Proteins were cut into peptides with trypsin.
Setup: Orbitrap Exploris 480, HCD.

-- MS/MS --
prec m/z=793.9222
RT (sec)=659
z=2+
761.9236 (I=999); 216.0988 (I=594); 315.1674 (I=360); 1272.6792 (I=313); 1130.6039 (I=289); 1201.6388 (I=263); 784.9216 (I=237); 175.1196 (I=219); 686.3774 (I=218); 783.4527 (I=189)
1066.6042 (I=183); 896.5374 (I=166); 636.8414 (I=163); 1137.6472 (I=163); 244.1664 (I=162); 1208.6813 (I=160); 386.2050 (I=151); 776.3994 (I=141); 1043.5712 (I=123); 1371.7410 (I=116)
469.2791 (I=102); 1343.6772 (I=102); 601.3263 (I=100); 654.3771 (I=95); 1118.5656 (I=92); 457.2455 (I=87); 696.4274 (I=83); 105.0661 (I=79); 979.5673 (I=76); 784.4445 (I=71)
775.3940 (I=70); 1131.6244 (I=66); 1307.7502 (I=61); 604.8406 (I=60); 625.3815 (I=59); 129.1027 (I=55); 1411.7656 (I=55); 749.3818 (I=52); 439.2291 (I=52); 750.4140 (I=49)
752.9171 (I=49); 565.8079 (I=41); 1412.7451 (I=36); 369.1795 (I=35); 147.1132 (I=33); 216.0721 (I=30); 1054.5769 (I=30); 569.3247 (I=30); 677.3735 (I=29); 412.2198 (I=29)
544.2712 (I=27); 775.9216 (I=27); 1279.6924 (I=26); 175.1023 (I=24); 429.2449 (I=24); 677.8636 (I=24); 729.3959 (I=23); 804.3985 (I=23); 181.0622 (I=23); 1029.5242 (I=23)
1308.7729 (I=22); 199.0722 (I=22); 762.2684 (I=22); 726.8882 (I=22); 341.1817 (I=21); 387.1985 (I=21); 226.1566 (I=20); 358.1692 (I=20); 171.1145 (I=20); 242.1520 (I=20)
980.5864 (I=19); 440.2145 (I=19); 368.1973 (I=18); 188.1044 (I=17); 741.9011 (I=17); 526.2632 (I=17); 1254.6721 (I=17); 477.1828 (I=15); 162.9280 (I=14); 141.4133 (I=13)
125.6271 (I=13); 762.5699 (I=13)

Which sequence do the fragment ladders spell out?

From precursor m/z 793.9222 and charge 2+, the neutral mass comes to 1585.830 Da.

y ions in order from the C-terminus, measured from water plus a proton (19.018):
y1 147.1132: +128.0954 = K
y2 244.1664: +97.0532 = P
y4 469.2791: +225.1127 = possibly P + Q
y5 625.3815: +156.1024 = R
y6 696.4274: +71.0459 = A
y7 783.4527: +87.0253 = S
y8 896.5374: +113.0847 = L/I
y9 1043.5712: +147.0338 = M(+15.99)
y10 1130.6039: +87.0327 = S
y11 1201.6388: +71.0349 = A
y12 1272.6792: +71.0404 = A
y13 1371.7410: +99.0618 = V
Remainder from the last y ion to MH+: 215.10 = possibly N + T, or Q + S

b fragments, read from the N-terminus, starting with one proton (1.007):
b2 216.0988: +215.0915 = possibly N + T, or Q + S
b3 315.1674: +99.0686 = V
b4 386.2050: +71.0376 = A
b5 457.2455: +71.0405 = A
b6 544.2712: +87.0257 = S
b8 804.3985: +260.1273 = possibly L/I + M(+15.99), or P + Y
b 1118.5656: +314.1671 = possibly K + W
b 1343.6772: +225.1116 = possibly P + Q
From the final b ion to the whole peptide (MH+ minus water): 225.15 = possibly K + P

Reading, N- to C-terminus: <215.0915>VAASM[Oxidation]LSAR<225.1116>PK (unresolved stretches are given as masses). L = Leu or Ile.

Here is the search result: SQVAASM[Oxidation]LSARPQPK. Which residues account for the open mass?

SQ accounts for the 215.0915 gap (calc. 215.091).
PQ accounts for the 225.1116 gap (calc. 225.111).
Total: 1585.825 Da calculated, 1585.830 Da from the precursor.

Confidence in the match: high, 99%
Assignments: y1-H2O at 129.10, y1 at 147.11, internal VA at 171.11, a2 at 188.10, b2-NH3 at 199.07, b2 at 216.10, y2-H2O at 226.16, internal VAA at 242.15, y2 at 244.17, b3 at 315.17, b4-H2O at 368.20, b4-NH3 at 369.18, b4 at 386.21, a5 at 429.24, b5-H2O at 439.23, b5-NH3 at 440.21, b5 at 457.25, y4 at 469.28, b6-H2O at 526.26, b6 at 544.27, y10++ at 565.81, y11-CH4SO++ at 569.32, y11++ at 601.33, y12-CH4SO++ at 604.84, y5 at 625.38, y12++ at 636.84, y13-CH4SO++ at 654.38, y13-H2O++ at 677.37, y13-NH3++ at 677.86, y13++ at 686.38, y6 at 696.43, y14-NH3++ at 741.90, y14++ at 750.41, parent-CH4SO++ at 761.92, a8 at 776.40, y7 at 783.45, parent-H2O++ at 784.92, b8 at 804.40, y8 at 896.54, y9-CH4SO at 979.57, y9 at 1043.57, y10-CH4SO at 1066.60, b11 at 1118.57, y10 at 1130.60, y11-CH4SO at 1137.65, y11 at 1201.64, y12-CH4SO at 1208.68, y12-H2O at 1254.67, y12 at 1272.68, y13-CH4SO at 1307.75, b13 at 1343.68, y13 at 1371.74